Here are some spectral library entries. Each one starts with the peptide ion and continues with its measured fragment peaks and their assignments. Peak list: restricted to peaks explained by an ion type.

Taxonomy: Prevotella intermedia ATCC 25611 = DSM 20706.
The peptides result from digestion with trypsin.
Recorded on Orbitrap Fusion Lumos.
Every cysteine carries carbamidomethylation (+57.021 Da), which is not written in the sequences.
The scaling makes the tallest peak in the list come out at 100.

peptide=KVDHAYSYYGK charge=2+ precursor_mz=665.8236
110.071	17	H immonium
129.102	100	y(1)-H2O
130.086	24	y(1)-NH3
136.075	38	Y immonium
147.112	38	y(1)
187.107	24	y(2)-NH3
204.134	48	y(2)
253.092	18	internal DH
326.171	12	b(3)-NH3
343.196	16	b(3)
367.197	33	y(3)
480.254	13	b(4)
494.728	14	y(8)²⁺
551.294	13	b(5)
552.243	36	y(9)²⁺
617.293	13	y(5)
656.811	35	parent-H2O²⁺
657.312	47	parent-NH3²⁺
780.355	19	y(6)
851.393	35	y(7)
964.447	22	b(8)
988.452	29	y(8)
1103.479	29	y(9)
1127.509	36	b(9)
1184.538	20	b(10)
1202.552	18	y(10)
Posterior probability: 99%

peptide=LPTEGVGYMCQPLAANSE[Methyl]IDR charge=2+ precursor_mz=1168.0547
171.112	5	internal PT-CO
175.118	20	y(1)
181.096	4	internal PT-H2O
183.148	11	a(2)
199.107	7	internal PT
211.143	9	b(2)
231.097	3	internal TE
288.118	4	internal TEG
289.095	4	internal CQ
290.145	6	y(2)
294.180	4	b(3)-H2O
310.139	10	internal PTE-H2O
312.191	7	b(3)
328.149	10	internal PTE
385.171	17	internal PTEG
403.229	5	y(3)
413.238	2	a(4)
423.224	4	b(4)-H2O
441.234	7	b(4)
470.260	5	a(5)
484.239	15	internal PTEGV
498.254	7	b(5)
541.261	5	internal PTEGVG
546.287	5	y(4)
569.328	20	a(6)
579.312	3	b(6)-H2O
597.323	10	b(6)
626.351	3	a(7)
633.319	9	y(5)
654.344	4	b(7)
747.362	16	y(6)
789.412	8	a(8)
817.408	3	b(8)
818.400	26	y(7)
889.435	24	y(8)
1002.519	6	y(9)
1082.548	6	y(10)-NH3
1099.572	100	y(10)
1111.511	3	y(20)²⁺
1210.605	8	y(11)-NH3
1227.630	18	y(11)
1236.535	4	b(11)
1370.639	4	y(12)-NH3
1387.661	41	y(12)
1501.683	3	y(13)-NH3
1518.700	37	y(13)
1681.764	16	y(14)
1721.769	4	y(15)-NH3
1738.787	56	y(15)
1837.857	5	y(16)
1894.876	14	y(17)
Posterior probability: 90%